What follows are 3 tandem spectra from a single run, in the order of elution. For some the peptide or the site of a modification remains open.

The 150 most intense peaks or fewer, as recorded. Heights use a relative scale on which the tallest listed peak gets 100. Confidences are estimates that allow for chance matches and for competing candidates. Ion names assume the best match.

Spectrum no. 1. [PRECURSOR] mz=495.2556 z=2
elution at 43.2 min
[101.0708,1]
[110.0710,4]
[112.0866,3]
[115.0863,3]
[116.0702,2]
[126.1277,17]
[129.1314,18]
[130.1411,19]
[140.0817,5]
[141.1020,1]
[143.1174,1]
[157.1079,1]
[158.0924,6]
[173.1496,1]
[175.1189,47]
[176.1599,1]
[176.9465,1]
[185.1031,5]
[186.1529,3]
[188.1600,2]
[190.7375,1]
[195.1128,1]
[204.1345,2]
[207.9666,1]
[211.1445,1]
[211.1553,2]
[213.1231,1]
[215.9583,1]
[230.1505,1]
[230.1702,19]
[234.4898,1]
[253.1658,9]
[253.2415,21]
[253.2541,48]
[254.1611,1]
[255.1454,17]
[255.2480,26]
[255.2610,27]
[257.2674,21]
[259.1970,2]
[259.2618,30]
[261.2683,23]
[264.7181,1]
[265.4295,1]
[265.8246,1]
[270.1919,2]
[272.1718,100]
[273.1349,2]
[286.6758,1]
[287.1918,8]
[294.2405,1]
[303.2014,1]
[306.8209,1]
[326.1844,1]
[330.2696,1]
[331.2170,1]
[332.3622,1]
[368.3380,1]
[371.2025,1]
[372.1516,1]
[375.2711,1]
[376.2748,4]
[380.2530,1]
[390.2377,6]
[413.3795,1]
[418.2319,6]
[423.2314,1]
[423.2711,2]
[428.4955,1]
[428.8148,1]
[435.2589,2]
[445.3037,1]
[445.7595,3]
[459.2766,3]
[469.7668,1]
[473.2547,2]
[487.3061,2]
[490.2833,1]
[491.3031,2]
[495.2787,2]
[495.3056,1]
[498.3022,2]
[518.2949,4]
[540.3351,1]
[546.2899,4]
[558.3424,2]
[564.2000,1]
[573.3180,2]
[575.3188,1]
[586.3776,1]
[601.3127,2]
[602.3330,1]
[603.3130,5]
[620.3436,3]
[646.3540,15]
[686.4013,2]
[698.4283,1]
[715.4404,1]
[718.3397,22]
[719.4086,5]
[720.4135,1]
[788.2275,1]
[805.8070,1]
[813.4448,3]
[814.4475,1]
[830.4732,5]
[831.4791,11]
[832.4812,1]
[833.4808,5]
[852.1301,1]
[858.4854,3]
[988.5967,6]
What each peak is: y1 +R (175.12), y2 +P (272.17), b1 +[TMT6plex]-G (287.19), b2 +M (418.23), b3 +Q (546.29), b4 +G (603.31), b5 +D (718.34), y1-H2O (157.11), y1-NH3 (158.09), y2-H2O (254.16), y2-NH3 (255.15), a1 (259.20), a2 (390.24), a3 (518.29), a4 (575.32), imm Q (101.07), imm R-NH3 (112.09), whole tag (230.17), tag reporter (126.13), tag reporter (129.13), tag reporter (130.14)
Candidate sequences:
1. [TMT6plex]-GMQGDPR [75%]

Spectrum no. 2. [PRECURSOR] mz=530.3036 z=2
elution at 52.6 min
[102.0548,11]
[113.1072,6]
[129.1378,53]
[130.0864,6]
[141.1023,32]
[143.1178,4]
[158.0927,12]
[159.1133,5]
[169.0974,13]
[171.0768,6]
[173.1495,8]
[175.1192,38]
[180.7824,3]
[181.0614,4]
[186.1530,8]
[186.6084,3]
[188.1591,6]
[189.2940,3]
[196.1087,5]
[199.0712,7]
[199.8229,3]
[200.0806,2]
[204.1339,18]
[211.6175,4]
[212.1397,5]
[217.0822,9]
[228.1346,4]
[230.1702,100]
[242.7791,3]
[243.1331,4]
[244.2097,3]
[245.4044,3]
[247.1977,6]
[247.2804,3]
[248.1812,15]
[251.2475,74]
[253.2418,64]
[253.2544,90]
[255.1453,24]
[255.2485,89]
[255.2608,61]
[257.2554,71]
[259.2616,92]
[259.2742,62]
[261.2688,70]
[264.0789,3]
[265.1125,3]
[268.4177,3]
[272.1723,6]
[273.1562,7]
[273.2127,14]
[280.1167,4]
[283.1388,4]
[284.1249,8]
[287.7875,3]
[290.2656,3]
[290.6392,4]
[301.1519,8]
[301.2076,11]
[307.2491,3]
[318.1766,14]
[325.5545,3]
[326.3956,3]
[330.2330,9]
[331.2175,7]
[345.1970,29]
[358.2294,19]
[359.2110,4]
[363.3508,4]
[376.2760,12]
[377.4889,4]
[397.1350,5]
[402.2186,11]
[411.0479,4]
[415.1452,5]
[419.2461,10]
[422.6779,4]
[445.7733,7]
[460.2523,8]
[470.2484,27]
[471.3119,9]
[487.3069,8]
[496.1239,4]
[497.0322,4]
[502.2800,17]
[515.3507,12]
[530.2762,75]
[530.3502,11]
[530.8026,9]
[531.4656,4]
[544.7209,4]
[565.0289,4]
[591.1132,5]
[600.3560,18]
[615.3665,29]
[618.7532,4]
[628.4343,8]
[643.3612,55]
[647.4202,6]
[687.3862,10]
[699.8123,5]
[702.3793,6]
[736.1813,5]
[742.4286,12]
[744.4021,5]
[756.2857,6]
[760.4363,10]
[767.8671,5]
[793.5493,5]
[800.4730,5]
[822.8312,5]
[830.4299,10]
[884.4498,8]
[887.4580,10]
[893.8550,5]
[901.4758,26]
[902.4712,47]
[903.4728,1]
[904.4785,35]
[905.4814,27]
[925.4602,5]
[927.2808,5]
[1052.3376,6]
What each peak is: y1 +R (175.12), y2 +P (272.17), y4 +ST (460.25), y6 +LE (702.38), b1 +[TMT6plex]-Q (358.23), b2 +L (471.31), b3 +E (600.36), b4 +S (687.39), y1-NH3 (158.09), y2-NH3 (255.15), a1 (330.23), imm E (102.05), whole tag (230.17), tag reporter (129.14)
Candidate sequences:
1. [TMT6plex]-QLESTPR [65%]

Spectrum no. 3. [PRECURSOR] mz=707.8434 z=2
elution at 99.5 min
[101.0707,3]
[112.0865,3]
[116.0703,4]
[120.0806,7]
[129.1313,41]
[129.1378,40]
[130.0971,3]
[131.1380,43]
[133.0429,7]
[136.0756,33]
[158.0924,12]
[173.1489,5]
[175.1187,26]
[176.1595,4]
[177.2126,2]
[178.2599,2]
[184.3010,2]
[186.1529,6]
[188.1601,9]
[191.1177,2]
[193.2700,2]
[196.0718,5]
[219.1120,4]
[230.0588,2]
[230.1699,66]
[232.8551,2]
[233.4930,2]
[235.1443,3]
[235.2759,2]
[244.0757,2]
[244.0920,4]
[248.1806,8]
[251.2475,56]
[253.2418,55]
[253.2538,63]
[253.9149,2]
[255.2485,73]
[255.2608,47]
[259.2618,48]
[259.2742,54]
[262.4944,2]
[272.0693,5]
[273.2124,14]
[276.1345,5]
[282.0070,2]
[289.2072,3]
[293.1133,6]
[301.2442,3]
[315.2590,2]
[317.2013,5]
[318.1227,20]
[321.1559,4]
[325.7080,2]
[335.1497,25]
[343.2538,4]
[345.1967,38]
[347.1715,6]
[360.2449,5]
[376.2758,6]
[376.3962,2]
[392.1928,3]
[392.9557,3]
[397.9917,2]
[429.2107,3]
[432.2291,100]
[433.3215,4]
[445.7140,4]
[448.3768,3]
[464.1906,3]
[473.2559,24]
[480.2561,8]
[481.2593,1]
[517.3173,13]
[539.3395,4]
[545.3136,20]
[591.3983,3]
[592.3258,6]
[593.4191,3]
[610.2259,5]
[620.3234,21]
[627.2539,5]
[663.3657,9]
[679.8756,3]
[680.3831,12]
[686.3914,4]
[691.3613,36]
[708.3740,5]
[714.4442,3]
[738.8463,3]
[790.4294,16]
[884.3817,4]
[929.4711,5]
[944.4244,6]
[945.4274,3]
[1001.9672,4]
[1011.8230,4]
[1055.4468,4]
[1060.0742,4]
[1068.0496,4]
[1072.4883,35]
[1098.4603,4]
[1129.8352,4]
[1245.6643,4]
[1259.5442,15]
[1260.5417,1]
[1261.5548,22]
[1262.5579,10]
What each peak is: none made
Candidate sequences: unknown

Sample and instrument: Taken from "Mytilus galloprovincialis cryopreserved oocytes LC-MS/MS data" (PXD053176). The sample analysed here came from Mytilus galloprovincialis. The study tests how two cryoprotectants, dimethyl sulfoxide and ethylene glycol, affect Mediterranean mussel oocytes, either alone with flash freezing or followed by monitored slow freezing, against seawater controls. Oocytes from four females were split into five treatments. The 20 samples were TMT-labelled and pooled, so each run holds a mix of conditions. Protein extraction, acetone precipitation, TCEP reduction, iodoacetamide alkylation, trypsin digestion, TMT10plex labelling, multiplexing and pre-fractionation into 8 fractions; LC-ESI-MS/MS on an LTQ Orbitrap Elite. Sample details: material: oocytes; multiplexed conditions: seawater control, DMSO 1.5 M, ethylene glycol 1.5 M, each cryoprotectant with flash freezing or monitored slow freezing; fraction: 2. Proteins were cut into peptides with trypsin. Note that the instrument was LTQ Orbitrap Elite.